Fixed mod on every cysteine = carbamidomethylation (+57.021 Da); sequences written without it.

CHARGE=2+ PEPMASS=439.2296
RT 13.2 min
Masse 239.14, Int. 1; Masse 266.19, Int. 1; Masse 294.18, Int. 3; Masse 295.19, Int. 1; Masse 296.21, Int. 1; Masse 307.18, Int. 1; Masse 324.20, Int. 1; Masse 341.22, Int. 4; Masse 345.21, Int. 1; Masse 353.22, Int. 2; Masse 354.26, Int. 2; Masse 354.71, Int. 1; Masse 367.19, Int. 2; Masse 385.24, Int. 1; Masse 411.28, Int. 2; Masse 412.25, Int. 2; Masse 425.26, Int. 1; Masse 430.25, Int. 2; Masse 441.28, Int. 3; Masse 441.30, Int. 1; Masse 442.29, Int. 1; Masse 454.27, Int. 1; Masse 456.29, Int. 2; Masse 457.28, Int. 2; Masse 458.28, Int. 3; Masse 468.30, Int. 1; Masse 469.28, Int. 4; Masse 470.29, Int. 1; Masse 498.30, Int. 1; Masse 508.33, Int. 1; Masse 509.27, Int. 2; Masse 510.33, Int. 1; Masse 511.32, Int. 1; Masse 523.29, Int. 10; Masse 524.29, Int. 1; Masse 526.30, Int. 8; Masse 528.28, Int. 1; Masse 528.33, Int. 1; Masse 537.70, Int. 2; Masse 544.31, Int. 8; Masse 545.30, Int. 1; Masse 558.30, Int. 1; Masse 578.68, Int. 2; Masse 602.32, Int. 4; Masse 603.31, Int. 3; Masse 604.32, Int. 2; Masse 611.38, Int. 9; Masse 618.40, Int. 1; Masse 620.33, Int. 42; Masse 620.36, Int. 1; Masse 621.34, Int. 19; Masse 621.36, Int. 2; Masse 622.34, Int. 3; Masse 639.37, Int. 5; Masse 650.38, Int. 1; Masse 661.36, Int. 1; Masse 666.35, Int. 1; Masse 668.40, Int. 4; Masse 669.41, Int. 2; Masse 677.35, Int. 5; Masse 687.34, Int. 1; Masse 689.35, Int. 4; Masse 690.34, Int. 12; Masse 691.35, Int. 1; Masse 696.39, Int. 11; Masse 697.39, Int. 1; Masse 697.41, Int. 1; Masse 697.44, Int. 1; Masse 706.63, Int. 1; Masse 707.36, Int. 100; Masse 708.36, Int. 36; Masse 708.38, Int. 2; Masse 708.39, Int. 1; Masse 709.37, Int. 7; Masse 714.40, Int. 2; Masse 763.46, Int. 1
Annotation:
| m/z | ion |
|---|---|
| 523.29 | y5 |
| 620.33 | y6 +P |
| 707.36 | y7 +S |
| 354.26 | y7^2+ |
| 639.37 | b7 |
| 696.39 | b8 +G |
| 602.32 | y6-H2O |
| 689.35 | y7-H2O |
| 690.34 | y7-NH3 |
| 611.38 | a7 |
| 668.40 | a8 |
| 524.29 | y5 13C |
| 691.35 | y7-NH3 13C |
| 697.39 | b8 13C |
| 708.36 | y7 13C |
Potential peptides:
#1 GISPRGAGY, almost certain, 99%
Chemical formula: C38H60N12O12
Calculated monoisotopic mass: 876.4454 Da
Bonds covered: 5 of 8
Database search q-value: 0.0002
Neutral mass: 876.445 Da
Order taken from the database: G1-I2, R5-A7

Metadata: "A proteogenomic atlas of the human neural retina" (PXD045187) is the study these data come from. The biological material was derived from Homo sapiens. Sample conditions: material: neural retina; clinical group: healthy (no visual impairment). Protease used: chymotrypsin. Which instrument? timsTOF Pro 2. Fragment tolerance: 0.5 m/z.